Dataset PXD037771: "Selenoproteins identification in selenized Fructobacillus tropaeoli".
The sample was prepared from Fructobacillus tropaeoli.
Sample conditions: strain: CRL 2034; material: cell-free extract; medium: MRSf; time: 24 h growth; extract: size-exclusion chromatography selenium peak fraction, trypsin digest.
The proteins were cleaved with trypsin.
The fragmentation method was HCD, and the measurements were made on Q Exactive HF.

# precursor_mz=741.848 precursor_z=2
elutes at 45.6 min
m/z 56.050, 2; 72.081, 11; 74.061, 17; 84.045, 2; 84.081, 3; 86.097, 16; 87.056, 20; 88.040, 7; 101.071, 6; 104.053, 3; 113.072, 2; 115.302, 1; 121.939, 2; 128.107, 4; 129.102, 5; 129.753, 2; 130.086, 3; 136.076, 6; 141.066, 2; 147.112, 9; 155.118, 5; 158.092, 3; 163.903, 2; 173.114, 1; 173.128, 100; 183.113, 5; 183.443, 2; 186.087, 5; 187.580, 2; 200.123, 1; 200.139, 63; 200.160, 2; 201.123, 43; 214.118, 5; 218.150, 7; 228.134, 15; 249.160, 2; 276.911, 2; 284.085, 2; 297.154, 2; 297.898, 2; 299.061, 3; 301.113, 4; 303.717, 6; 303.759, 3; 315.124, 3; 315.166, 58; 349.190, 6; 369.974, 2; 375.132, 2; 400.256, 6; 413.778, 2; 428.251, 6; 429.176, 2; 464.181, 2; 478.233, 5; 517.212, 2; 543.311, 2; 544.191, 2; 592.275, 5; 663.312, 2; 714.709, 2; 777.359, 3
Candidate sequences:
1) TVNIYDNANEMAK: 99%
Modifications: none | Calculated monoisotopic mass: 1481.6820 Da | Share of listed intensity explained: 86% | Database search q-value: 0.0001 | Protein: UPF0342 protein FTRO_0021070 (FTRO_0021070, A0A3F3H8Y4) | Position in protein: 2-14 | Species: Fructobacillus tropaeoli | Observed mass: 1481.681 Da | Order not fixed by the main ion series: T1-V2, Y5-D6
Fragment matches: y1+ at 147.112; y2+ at 218.150; y3+ at 349.190; y4+ at 478.233; y5+ at 592.275; y6+ at 663.312; y7+ at 777.359; b2+ at 201.123; b3+ at 315.166; b4+ at 428.251; y1-H2O+ at 129.102; y1-NH3+ at 130.086; y2-H2O+ at 200.139; b2-H2O+ at 183.113; b3-H2O+ at 297.154; a1+ at 74.061; a2+ at 173.128; a4+ at 400.256; internal NA-CO at 158.092; internal NA at 186.087; internal VN at 214.118; internal NI at 228.134; internal DNA at 301.113; internal NEM at 375.132; internal NANE at 429.176; Imm-V at 72.081; Imm-E-H2O at 84.045; Imm-K-NH3 at 84.081; Imm-L/I at 86.097; Imm-N at 87.056; Imm-D at 88.040; Imm-M at 104.053; Imm-Y at 136.076